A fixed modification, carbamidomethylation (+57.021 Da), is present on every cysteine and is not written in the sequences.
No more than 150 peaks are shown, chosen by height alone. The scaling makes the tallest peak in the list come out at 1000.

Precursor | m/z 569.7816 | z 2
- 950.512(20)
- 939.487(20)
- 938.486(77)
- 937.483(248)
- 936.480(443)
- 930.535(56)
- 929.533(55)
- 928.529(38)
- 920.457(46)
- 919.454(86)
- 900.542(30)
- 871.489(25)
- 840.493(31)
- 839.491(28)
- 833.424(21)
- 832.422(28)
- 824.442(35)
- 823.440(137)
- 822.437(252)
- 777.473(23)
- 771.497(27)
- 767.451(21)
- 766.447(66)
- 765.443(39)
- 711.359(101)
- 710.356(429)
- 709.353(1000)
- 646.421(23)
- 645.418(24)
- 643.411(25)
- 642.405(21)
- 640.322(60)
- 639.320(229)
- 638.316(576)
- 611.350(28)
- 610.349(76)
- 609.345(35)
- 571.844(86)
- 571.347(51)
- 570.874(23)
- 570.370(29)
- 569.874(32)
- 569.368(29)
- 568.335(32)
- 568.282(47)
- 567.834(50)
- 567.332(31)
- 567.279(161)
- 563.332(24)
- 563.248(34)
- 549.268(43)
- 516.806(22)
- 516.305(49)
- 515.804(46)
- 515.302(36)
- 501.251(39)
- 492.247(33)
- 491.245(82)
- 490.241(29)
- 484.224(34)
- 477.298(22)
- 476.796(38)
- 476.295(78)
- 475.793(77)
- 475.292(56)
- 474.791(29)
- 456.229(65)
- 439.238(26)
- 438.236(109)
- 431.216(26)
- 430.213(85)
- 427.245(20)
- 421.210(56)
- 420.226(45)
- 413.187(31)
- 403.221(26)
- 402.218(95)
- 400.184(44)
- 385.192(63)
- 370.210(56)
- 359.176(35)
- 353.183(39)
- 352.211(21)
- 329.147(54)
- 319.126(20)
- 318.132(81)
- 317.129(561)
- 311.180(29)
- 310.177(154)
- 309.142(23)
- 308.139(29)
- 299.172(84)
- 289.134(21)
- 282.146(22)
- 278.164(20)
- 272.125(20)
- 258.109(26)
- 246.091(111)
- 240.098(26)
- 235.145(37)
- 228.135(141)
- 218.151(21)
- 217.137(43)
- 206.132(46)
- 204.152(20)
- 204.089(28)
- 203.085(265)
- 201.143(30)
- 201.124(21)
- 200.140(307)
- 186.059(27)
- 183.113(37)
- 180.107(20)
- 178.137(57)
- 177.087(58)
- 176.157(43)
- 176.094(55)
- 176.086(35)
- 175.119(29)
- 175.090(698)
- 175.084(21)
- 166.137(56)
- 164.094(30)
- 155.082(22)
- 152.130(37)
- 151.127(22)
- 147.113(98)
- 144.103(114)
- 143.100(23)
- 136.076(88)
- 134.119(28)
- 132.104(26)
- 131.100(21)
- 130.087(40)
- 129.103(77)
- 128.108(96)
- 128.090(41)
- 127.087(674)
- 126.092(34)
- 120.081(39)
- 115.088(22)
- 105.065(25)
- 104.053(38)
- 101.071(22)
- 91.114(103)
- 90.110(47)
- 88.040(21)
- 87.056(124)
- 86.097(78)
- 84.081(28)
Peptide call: AMNLAAEQYK, almost certain, 99%
Share of listed intensity explained: 66%; Precursor neutral mass: 1137.549 Da; Residues the ladder does not order: A1-M2
Identified fragments: 84.081 = imm K-NH3 | 86.097 = imm L/I | 87.056 = imm N | 101.071 = imm Q | 104.053 = imm M | 129.103 = y1-H2O | 130.087 = y1-NH3 | 136.076 = imm Y | 147.113 = y1 | 175.090 = a2 | 176.094 = a2 13C | 200.140 = internal-NL-CO | 201.143 = internal-NL-CO 13C | 203.085 = b2 | 204.089 = b2 13C | 228.135 = internal-NL | 240.098 = internal-EQ-H2O | 246.091 = internal-MN | 258.109 = internal-EQ | 272.125 = internal-AAE | 289.134 = a3 | 299.172 = internal-NLA | 310.177 = y2 | 311.180 = y2 13C | 317.129 = b3 | 318.132 = b3 13C | 329.147 = internal-AEQ | 359.176 = internal-MNL | 370.210 = internal-NLAA | 400.184 = internal-AAEQ | 402.218 = a4 | 403.221 = a4 13C | 413.187 = b4-NH3 | 420.226 = y3-H2O | 421.210 = y3-NH3 | 430.213 = b4 | 431.216 = b4 13C | 438.236 = y3 | 439.238 = y3 13C | 484.224 = b5-NH3 | 501.251 = b5 | 549.268 = y4-H2O | 567.279 = y4 | 568.282 = y4 13C | 638.316 = y5 | 639.320 = y5 13C | 640.322 = y5 13C2 | 709.353 = y6 | 710.356 = y6 13C | 711.359 = y6 13C2 | 822.437 = y7 | 823.440 = y7 13C | 824.442 = y7 13C2 | 919.454 = y8-NH3 | 920.457 = y8-NH3 13C | 936.480 = y8 | 937.483 = y8 13C | 938.486 = y8 13C2 | 939.487 = y8 13C3

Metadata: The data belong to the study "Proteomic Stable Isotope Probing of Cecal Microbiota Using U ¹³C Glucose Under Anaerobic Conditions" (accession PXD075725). Recorded for this sample: organism: mouse cecal microbiota; treatment: 100% U-13C glucose labelling; medium: deoxygenated M9 medium with 0.3 g/L sodium thioglycolate; setting: anaerobic incubation. Proteins were digested with trypsin. Acquired on Orbitrap Fusion Lumos with HCD.